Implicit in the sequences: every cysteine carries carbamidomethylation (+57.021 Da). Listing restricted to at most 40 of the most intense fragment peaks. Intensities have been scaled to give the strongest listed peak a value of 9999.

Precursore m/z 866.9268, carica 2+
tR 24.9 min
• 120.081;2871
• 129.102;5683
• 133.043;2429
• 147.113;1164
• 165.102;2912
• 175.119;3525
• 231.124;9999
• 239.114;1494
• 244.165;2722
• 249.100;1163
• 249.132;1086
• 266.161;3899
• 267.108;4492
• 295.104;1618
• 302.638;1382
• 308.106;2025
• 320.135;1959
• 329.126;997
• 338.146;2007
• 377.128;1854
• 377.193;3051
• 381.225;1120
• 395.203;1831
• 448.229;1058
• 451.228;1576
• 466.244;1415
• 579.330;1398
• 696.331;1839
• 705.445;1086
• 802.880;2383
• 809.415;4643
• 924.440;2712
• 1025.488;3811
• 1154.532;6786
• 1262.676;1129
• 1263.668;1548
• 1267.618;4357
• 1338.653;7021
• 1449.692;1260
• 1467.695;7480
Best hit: KHEAIETDISAYAER
Confidence in the match: very strong
Not ruled out: nothing close
Chemical formula: C74H117N21O27 | Error: -2.2 ppm | Backbone bonds with an ion: 10 of 14 | Source protein: Spectrin beta chain (EmuJ_000849000, A0A068YF82) | Residues: 449-463 | Protein's organism: Echinococcus multilocularis | Order not fixed by the main ion series: S10-E14
What each peak is:
1467.695: y13
1338.653: y12
1154.532: y10
809.415: b7
267.108: int(HE)
1267.618: y11
266.161: b2
1025.488: y9
175.119: y1
377.193: b3-H2O
924.440: b8
802.880: y14 2+
338.146: int(HEA)
320.135: int(HEA-H2O)
696.331: y6
395.203: b3
451.228: int(HEAI)
239.114: int(HE-CO)
466.244: b4
579.330: b5
1449.692: y13-H2O
249.100: int(HE-H2O)
249.132: b2-NH3
448.229: b4-H2O

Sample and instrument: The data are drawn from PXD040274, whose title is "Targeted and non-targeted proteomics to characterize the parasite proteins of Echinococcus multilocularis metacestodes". The biological material was derived from Echinococcus multilocularis. Sample details: material: metacestode vesicle tissue; method: nanoLC C18, Q Exactive, data-dependent label-free. Proteins were digested with trypsin. Dissociation method: HCD.